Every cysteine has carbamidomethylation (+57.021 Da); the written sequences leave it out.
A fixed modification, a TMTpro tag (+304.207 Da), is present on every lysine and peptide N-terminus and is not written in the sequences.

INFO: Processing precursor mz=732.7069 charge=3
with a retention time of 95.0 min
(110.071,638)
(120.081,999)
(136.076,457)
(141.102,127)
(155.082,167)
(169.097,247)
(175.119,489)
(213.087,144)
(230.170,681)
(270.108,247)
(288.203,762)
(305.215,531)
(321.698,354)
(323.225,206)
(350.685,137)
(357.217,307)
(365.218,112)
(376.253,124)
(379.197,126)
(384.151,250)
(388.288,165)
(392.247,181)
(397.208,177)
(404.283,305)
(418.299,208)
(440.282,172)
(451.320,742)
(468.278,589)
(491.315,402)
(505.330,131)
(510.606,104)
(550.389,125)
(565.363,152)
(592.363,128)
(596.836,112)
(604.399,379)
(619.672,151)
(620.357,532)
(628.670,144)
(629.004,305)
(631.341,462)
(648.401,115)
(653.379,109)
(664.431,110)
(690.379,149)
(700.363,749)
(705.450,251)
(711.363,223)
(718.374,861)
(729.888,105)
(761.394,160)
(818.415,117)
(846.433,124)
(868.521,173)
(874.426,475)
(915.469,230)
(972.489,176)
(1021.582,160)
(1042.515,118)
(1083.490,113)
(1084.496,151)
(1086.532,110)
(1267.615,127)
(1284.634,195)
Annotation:
imm(F): 120.081
imm(Y): 136.076
y(1): 175.119
y(2): 288.203
intact tag: 305.215
int(SPPP): 379.197
a(1): 440.282
b(1): 468.278
b(2): 631.341
a(3): 690.379
b(3)-H2O: 700.363
b(3): 718.374
y(6): 761.394
y(7): 818.415
y(8): 915.469
y(9): 972.489
y(10): 1086.532
y(12)-NH3: 1267.615
y(12): 1284.634
Top candidate: YYSPPPTNGPGPNFDLR, high, 99%
PTMs: only the fixed ones; Elemental formula: C95[13C]7H147N23[15N]2O29; Calculated mass: 2195.0972 Da; Error: +0.8 ppm; Intensity explained: 42%; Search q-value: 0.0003; Source protein: Decapping and exoribonuclease protein (DXO, O77932); Order taken from the database: P6-T7, P12-D15

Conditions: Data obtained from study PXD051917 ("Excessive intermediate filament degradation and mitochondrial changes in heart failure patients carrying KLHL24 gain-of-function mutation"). Source organism: Homo sapiens. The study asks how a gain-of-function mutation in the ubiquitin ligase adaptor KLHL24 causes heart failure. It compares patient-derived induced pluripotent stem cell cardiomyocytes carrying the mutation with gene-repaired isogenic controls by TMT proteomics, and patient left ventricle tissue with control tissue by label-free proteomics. The proteins had been digested by trypsin. Instrument used: Orbitrap Exploris 480. Fragmentation used: HCD.